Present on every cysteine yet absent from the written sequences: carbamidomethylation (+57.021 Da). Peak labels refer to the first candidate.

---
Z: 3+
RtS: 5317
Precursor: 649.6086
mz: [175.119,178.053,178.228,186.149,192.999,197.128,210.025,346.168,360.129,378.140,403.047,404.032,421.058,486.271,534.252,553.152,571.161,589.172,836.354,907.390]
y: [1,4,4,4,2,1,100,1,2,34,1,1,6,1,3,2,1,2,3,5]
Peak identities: 175.12 -> y1 | 534.25 -> y4 | 836.35 -> y7 | 907.39 -> y8
Peptide call: FNDPLSMSM[Oxidation]AGMNPMMR at M+1 (45%); alternatively FNDPLSM[Oxidation]SMAGMNPMMR at M+1 (40%)

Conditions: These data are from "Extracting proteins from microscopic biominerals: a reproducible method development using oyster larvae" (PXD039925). Sample origin: Magallana hongkongensis. The sample: material: larval shell; time: larva. Cleaved with trypsin. Measured on Orbitrap Fusion Lumos (HCD).